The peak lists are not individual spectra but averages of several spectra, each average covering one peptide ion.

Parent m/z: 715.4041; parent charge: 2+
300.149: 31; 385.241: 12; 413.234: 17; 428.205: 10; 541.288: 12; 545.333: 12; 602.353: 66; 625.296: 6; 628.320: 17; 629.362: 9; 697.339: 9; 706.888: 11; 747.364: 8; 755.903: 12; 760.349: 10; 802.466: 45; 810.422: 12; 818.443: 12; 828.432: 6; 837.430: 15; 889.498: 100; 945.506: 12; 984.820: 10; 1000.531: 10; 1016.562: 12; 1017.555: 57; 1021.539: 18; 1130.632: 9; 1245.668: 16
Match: AIDLQSSIGSLIGR
Assignment confidence: 99%
PTMs: none
Calculated mass: 1428.7936 Da
Order not shown by the fragments: A1-I2, S7-I8, S10-R14
Peaks accounted for:
300.149: 31 b3; 385.241: 12 a4; 413.234: 17 b4; 428.205: 10 unknown; 541.288: 12 b5; 545.333: 12 y5; 602.353: 66 y6; 625.296: 6 unknown; 628.320: 17 b6; 629.362: 9 unknown; 697.339: 9 b7-H2O; 706.888: 11 precursor-NH3 2+; 747.364: 8 unknown; 755.903: 12 unknown; 760.349: 10 unknown; 802.466: 45 y8; 810.422: 12 b8-H2O; 818.443: 12 unknown; 828.432: 6 b8; 837.430: 15 unknown; 889.498: 100 y9; 945.506: 12 unknown; 984.820: 10 unknown; 1000.531: 10 y10-NH3; 1016.562: 12 unknown; 1017.555: 57 y10; 1021.539: 18 unknown; 1130.632: 9 y11; 1245.668: 16 y12

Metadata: Organism: Zea mays. Ion dissociation was performed by CID.